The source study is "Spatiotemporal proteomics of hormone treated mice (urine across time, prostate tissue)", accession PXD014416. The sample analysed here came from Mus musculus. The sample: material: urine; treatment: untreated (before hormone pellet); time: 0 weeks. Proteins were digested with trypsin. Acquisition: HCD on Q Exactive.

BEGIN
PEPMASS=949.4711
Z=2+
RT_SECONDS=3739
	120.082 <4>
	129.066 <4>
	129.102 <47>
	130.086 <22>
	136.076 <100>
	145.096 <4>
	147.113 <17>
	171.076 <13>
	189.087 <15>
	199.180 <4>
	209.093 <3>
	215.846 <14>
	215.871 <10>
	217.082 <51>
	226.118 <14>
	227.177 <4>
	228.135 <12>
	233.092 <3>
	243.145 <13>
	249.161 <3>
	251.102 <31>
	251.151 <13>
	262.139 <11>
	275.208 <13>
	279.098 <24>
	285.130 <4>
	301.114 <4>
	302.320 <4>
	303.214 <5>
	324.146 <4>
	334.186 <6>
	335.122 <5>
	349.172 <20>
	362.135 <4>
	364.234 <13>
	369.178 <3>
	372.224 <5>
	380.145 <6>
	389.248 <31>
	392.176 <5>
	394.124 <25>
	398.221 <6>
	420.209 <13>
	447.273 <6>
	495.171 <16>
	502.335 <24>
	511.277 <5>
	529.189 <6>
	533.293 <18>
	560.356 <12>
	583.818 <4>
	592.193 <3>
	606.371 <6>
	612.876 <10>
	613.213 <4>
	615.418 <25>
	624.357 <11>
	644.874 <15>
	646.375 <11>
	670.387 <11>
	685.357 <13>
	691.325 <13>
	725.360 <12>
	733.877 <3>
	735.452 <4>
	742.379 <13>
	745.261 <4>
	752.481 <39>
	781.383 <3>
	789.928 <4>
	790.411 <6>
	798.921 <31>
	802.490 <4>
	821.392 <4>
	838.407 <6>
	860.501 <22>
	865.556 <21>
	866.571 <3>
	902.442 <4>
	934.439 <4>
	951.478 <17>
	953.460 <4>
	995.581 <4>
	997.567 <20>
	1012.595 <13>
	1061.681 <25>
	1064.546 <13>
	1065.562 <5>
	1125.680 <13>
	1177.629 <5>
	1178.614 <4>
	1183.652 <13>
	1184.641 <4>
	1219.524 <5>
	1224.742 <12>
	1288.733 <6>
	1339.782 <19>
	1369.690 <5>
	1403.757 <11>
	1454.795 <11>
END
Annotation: 147.113 y1+ | 275.208 y2+ | 389.248 y3+ | 502.335 y4+ | 615.418 y5+ | 752.481 y6+ | 865.556 y7+ | 1012.595 y8+ | 1125.680 y9+ | 1288.733 y10+ | 644.874 y10++ | 1403.757 y11+ | 217.082 b2+ | 380.145 b3+ | 495.171 b4+ | 129.102 y1-H2O+ | 130.086 y1-NH3+ | 372.224 y3-NH3+ | 735.452 y6-NH3+ | 1061.681 y9-CH4SO+ | 1224.742 y10-CH4SO+ | 612.876 y10-CH4SO++ | 1454.795 y12-CH4SO+ | 362.135 b3-H2O+ | 592.193 b5-H2O+ | 1219.524 b10-CH4SO+ | 189.087 a2+ | 364.234 IHL internal | 394.124 DYD internal | 136.076 Y immonium
Candidate peptides:
#1 TDYDN[Deamidated]YIM[Oxidation]IHLINKK: 99%
Mods: deamidation on N5 and oxidation on M8 | Formula: C85H132N20O27S | Monoisotopic mass: 1896.9292 Da | Precursor error: -0.8 ppm | Share of listed intensity explained: 49% | Backbone bonds with an ion: 13 of 14 | Stretches of unproven order: T1-D2